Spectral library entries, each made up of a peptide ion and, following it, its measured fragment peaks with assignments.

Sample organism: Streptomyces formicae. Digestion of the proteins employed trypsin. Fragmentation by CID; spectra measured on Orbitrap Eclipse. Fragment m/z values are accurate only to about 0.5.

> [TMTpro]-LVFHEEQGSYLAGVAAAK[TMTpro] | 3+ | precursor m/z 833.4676
418.22: 6 <b(1)>
451.29: 52 <y(1)>
451.94: 6
452.42: 8
522.33: 79 <y(2)>
523.33: 23 <y(2) M+1>
550.33: 5
581.25: 5
593.39: 62 <y(3)>
594.44: 18
615.38: 6
622.79: 5 <b(8) 2+>
623.30: 6
657.29: 8
663.39: 7
664.47: 86 <y(4) or b(3)>
665.36: 11
666.42: 17 <b(9) 2+>
686.50: 15
705.36: 10
705.85: 24
712.49: 13
724.96: 5
728.39: 10
738.87: 29 <b(10)-H2O 2+>
739.37: 15
747.91: 18 <b(10) 2+>
748.43: 8
763.53: 10 <y(5)>
772.94: 5
776.92: 5
780.94: 15
797.89: 6
798.39: 50
798.81: 29
802.40: 7
804.41: 49 <b(11) 2+>
804.91: 25
806.80: 6
807.20: 13
815.37: 9
815.90: 6
820.52: 45 <y(6)>
821.69: 9 <y(6) M+1>
839.93: 17 <b(12) 2+>
840.42: 8
868.42: 46 <b(13) 2+>
868.95: 36
891.58: 16 <y(7)>
892.48: 8 <y(7) M+1>
903.92: 10
904.41: 15
917.94: 99 <y(15) 2+ or b(14) 2+>
918.44: 66
930.58: 6 <b(5)>
938.41: 6
953.46: 100 <b(15) 2+>
953.98: 65
954.55: 9
988.97: 87 <b(16) 2+>
989.52: 69
1004.61: 8 <y(8)>
1024.49: 55 <b(17) 2+>
1025.01: 43
Posterior probability: 99%

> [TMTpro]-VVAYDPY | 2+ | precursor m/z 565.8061
278.84: 3
279.15: 61 <y(2)>
351.78: 4
394.12: 14 <y(3)>
404.28: 4 <b(1)>
426.73: 1
431.24: 5
451.28: 6
452.30: 3
466.31: 1
475.24: 17 <a(2)>
487.80: 6
492.24: 2
494.71: 2
502.11: 2
503.36: 4 <b(2)>
508.43: 2
509.28: 3
513.28: 1
516.25: 4
518.69: 2
521.21: 1
525.92: 1
527.29: 1
529.32: 2
530.29: 11
535.39: 2
536.98: 1
537.38: 6
538.22: 2
539.53: 8
542.69: 1
544.68: 6
545.15: 3
547.89: 2
548.22: 1
550.31: 3
550.92: 3
551.71: 4
553.87: 4
554.35: 2
554.67: 2
556.81: 13 <precursor-H2O 2+>
557.32: 3
559.87: 4
574.38: 5 <b(3)>
579.37: 1
587.22: 2
605.48: 1
615.51: 3
622.81: 2
628.15: 2
655.92: 1
693.28: 2
704.35: 2
717.31: 5
717.72: 1
718.51: 1
727.35: 4 <y(6)>
737.44: 19 <b(4)>
770.88: 2
852.50: 100 <b(5)>
853.41: 4 <b(5) M+1>
861.41: 2
Posterior probability: 98%

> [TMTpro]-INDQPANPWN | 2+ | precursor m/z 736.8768
256.11: 4
284.20: 8
302.07: 2
319.14: 1 <y(2)>
398.11: 2 <y(3)-H2O>
399.07: 2
416.18: 45 <y(3)>
417.21: 3 <y(3) M+1>
418.20: 2
468.23: 1
529.28: 2
530.22: 8 <y(4)>
577.87: 4
589.80: 1
598.27: 2
633.27: 2
634.20: 2
634.51: 2
647.22: 1
648.32: 1
654.27: 3
656.79: 5
657.29: 2
662.31: 4
670.87: 9
671.36: 2
676.28: 2
676.75: 2
681.40: 3
684.28: 2
685.85: 1
698.31: 24 <y(6)>
699.34: 3 <y(6) M+1>
710.46: 5
710.84: 2
718.72: 1
719.13: 3
719.72: 2
722.88: 1
724.98: 3
727.88: 3 <precursor-H2O 2+>
728.35: 5
775.42: 32 <b(4)>
776.32: 3 <b(4) M+1>
826.33: 2
839.45: 3
840.39: 3
943.54: 12 <b(6)>
1005.45: 2
1040.48: 2 <b(7)-NH3>
1056.42: 3
1057.54: 100 <b(7)>
1058.51: 12 <b(7) M+1>
1113.51: 2
1243.69: 2
1298.63: 1
1311.58: 2
1312.62: 9 <a(9)>
1313.53: 3
1314.60: 3
1315.64: 9
1316.57: 5
1317.63: 6
1318.59: 6
Posterior probability: 99%

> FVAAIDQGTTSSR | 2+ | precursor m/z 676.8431
247.12: 30 <b(2)>
262.08: 13 <y(2)>
279.12: 24
318.15: 9 <b(3)>
349.15: 13 <y(3)>
389.18: 28 <b(4)>
450.29: 25 <y(4)>
451.27: 18
452.28: 8
502.33: 28 <b(5)>
545.95: 7
550.39: 7
551.28: 10 <y(5)>
552.72: 8
554.18: 10
568.73: 7
576.24: 44
577.24: 36
585.28: 14
594.33: 17
594.83: 20
603.35: 90 <y(12) 2+>
604.01: 50
604.76: 20
608.29: 21 <y(6)>
611.35: 25
617.39: 10 <b(6)>
620.25: 30
627.60: 16
632.32: 12
641.70: 9
645.73: 16
650.46: 19
655.70: 10
656.07: 10
658.87: 41
659.56: 8
660.25: 21
660.83: 19
664.64: 11
667.80: 44 <precursor-H2O 2+>
668.34: 9
717.34: 8
717.72: 21
718.49: 13
726.19: 7
736.37: 7 <y(7)>
780.13: 10
821.33: 7
851.38: 48 <y(8)>
852.41: 8 <y(8) M+1>
866.30: 8
866.74: 7
874.96: 12
875.41: 52
875.92: 37
903.48: 11 <b(9)>
964.50: 26 <y(9)>
986.44: 11 <b(10)-H2O>
1035.46: 17 <y(10)>
1073.51: 7 <b(11)-H2O>
1106.56: 100 <y(11)>
1107.30: 7
1107.60: 11
Posterior probability: 99%

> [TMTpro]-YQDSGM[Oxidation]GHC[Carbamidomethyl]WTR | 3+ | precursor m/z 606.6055
380.10: 4
404.27: 3
408.74: 3
409.23: 4
410.17: 3
462.22: 4 <y(3)>
510.62: 3
522.24: 8
522.81: 4
536.33: 3
545.23: 4
553.24: 3
554.21: 60 <y(9) 2+>
566.60: 3
568.53: 3
571.12: 13
571.89: 100
572.64: 3
576.54: 6
577.62: 2
579.31: 10 <b(2)-NH3>
579.71: 6
580.14: 8
580.64: 9
583.94: 3
585.14: 87
585.60: 88
586.59: 3
588.42: 11
588.96: 6
590.00: 3
592.09: 3
593.09: 3
594.74: 6
595.27: 3
597.40: 12
597.88: 13
598.75: 3
600.68: 7
622.33: 9 <y(4)>
623.24: 3 <y(4) M+1>
624.67: 4
664.61: 2
678.86: 3
711.41: 22 <b(3)>
712.38: 6 <b(3) M+1>
759.46: 5 <y(5)>
798.32: 3
798.75: 3
802.47: 3
803.40: 5
816.35: 6 <y(6)>
822.34: 3
829.77: 3
830.32: 5
830.78: 4
831.31: 4
831.72: 3
832.20: 3
855.38: 4 <b(5)>
1051.54: 3
1054.52: 4
1055.55: 3
1056.47: 3
Posterior probability: 99%